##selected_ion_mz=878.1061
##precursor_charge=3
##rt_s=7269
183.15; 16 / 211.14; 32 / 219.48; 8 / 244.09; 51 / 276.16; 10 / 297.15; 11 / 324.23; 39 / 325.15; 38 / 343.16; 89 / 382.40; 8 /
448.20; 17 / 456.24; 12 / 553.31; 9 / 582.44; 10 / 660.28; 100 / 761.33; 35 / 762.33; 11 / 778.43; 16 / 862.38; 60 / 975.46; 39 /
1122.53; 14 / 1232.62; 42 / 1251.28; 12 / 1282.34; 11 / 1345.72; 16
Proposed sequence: ENVIPLLVTSNSDQFLTTPDGDEK, probability 90%
Elemental formula: C114H182N28O43
Theoretical neutral mass: 2631.2916 Da
Cleavages seen: 10 of 23
Neutral mass: 2631.296 Da
Order not fixed by the main ion series: E1-N2, P5-Q14, P19-D20, G21-D22, E23-K24
Annotation: 276.16 -> y(2), 448.20 -> y(4), 660.28 -> y(6), 761.33 -> y(7), 862.38 -> y(8), 975.46 -> y(9), 1122.53 -> y(10), 244.09 -> b(2), 343.16 -> b(3), 456.24 -> b(4), 325.15 -> b(3)-H2O, 183.15 -> int IP-CO, 211.14 -> int IP, 324.23 -> int IPL

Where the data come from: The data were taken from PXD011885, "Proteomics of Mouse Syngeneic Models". The sample material stems from Mus musculus. The sample: strain: 4T1; tumor type: breast cancer; extract: membrane-enriched fraction. Protease for the digest: trypsin. Fragment spectra were generated by HCD and measured on Q Exactive.